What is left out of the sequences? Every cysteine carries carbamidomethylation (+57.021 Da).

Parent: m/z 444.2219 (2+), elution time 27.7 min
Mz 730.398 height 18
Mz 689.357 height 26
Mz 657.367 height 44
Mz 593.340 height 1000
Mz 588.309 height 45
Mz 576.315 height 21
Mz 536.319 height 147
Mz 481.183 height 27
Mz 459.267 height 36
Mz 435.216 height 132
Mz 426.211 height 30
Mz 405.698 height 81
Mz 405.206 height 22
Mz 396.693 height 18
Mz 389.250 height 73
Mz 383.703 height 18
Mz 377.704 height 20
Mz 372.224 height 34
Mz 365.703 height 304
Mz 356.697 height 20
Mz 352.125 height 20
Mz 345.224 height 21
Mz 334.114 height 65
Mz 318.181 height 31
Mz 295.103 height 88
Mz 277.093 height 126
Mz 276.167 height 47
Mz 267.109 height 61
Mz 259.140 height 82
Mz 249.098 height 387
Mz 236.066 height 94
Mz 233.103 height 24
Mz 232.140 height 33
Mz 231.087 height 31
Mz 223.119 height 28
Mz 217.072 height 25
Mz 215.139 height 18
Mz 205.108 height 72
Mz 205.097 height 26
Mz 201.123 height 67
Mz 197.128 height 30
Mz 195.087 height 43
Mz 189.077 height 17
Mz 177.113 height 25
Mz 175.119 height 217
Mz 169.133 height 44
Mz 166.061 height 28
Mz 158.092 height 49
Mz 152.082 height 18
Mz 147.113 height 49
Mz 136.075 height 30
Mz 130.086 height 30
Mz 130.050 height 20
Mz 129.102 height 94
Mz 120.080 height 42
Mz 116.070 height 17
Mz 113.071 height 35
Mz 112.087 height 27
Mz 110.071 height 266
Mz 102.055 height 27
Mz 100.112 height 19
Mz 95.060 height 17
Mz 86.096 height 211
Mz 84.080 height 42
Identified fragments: imm. L/I at 86.096, imm. H at 110.071, imm. R-NH3 at 112.087, imm. F at 120.080, a1 at 130.050, y1-NH3 at 158.092, y1 at 175.119, internal HG at 195.087, internal LT-H2O at 197.128, internal GF at 205.097, internal LT at 215.139, y2-NH3 at 259.140, a2 at 267.109, y2 at 276.167, b2-H2O at 277.093, b2 at 295.103, internal GFL at 318.181, b3-H2O at 334.114, b3 at 352.125, y6-H2O++ at 356.697, y6++ at 365.703, y3-NH3 at 372.224, y3 at 389.250, precursor-H2O++ at 435.216, b4-H2O at 481.183, y4 at 536.319, y5-NH3 at 576.315, y5 at 593.340, y6 at 730.398
Interpretation: (+42.01)-DHGFLTR
Confidence: 90%
Elemental formula: C39H58N12O12
Theoretical neutral mass: 886.4297 Da
Share of listed intensity explained: 67%
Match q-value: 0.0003
Source protein: Small ribosomal subunit protein uS9 (rpsI, A0A1P8JMN2)
Location: 98-104
Species: Prevotella intermedia
Observed mass: 886.429 Da

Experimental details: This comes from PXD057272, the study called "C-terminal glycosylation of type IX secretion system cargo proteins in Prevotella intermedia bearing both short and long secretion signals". The origin of the sample is Prevotella intermedia ATCC 25611 = DSM 20706. Sample conditions: strain: ATCC 25611; medium: brain-heart infusion and tryptic soy broth with hemin, vitamin K and cysteine; time: 24 h growth. The digesting enzyme was trypsin. Instrument = Orbitrap Fusion Lumos.